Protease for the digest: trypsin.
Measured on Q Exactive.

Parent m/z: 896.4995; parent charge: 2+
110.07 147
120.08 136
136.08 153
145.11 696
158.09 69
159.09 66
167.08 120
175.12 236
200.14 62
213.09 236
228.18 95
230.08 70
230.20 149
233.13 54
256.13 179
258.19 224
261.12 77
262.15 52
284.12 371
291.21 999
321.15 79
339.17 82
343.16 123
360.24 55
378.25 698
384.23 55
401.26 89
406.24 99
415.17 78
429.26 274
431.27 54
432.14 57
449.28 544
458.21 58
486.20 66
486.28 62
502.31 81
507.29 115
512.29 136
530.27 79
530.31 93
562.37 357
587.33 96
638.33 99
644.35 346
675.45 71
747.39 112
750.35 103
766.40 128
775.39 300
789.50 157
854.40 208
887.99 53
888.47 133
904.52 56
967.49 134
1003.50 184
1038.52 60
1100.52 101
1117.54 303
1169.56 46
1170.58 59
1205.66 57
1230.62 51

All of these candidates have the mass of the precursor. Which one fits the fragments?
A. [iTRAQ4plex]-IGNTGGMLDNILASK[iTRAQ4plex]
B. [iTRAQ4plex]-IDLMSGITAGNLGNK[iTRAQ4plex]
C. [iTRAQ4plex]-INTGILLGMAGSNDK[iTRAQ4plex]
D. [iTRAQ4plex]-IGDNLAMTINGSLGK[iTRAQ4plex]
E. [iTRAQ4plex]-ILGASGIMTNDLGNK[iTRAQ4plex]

A
A count of matched b and y ions gives 18 for A, 2 for B, 4 for C, 2 for D and 2 for E.

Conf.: 99%
Peak identities:
cleaved tag	145.11
internal DN	230.08
a1	230.20
b1	258.19
y1	291.21
internal LDN	343.16
y2-H2O	360.24
y2	378.25
a3	401.26
b3	429.26
y3-H2O	431.27
y3	449.28
a4	502.31
b4-H2O	512.29
b4	530.31
y4	562.37
b5	587.33
b6	644.35
y5	675.45
a7	747.39
b7	775.39
y6	789.50
parent-NH3++	887.99
b8	888.47
y7	904.52
b9	1003.50
b10-NH3	1100.52
b10	1117.54
y10	1205.66
b11	1230.62